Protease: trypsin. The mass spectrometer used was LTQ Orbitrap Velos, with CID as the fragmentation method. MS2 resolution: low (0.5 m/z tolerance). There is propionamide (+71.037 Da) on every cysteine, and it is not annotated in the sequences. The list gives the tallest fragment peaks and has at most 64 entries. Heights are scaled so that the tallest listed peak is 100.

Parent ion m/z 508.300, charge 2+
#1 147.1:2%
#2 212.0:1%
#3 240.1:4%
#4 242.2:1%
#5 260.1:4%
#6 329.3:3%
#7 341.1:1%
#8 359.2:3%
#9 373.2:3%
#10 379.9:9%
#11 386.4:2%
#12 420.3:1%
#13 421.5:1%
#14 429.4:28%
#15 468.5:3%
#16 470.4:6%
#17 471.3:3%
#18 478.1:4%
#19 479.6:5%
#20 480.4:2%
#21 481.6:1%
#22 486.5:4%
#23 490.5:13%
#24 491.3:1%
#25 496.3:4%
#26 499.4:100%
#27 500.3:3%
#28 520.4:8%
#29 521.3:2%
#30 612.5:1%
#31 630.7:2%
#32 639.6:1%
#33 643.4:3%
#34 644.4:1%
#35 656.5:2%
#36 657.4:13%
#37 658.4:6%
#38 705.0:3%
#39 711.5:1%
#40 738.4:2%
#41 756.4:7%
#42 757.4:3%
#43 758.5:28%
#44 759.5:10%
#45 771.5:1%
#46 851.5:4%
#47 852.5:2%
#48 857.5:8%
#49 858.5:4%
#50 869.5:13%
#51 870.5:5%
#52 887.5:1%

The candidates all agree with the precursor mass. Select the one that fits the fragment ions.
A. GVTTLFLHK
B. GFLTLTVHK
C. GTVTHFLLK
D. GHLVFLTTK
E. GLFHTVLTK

C, that is, GTVTHFLLK. b and y ions that find a matching peak: 8 for A, 4 for B, 16 for C, 3 for D and 3 for E.

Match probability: 99%
Ions assigned: 147.1 -> y1; 240.1 -> b3-H2O; 260.1 -> y2; 329.3 -> y5++; 359.2 -> b4; 373.2 -> y3; 379.9 -> y6++; 429.4 -> y7++; 496.3 -> b5; 499.4 -> prec-H2O++; 520.4 -> y4; 521.3 -> y4 isotope; 643.4 -> b6; 644.4 -> b6 isotope; 657.4 -> y5; 658.4 -> y5 isotope; 756.4 -> b7; 757.4 -> b7 isotope; 758.5 -> y6; 759.5 -> y6 isotope; 851.5 -> b8-H2O; 852.5 -> b8-H2O isotope; 857.5 -> y7; 858.5 -> y7 isotope; 869.5 -> b8; 870.5 -> b8 isotope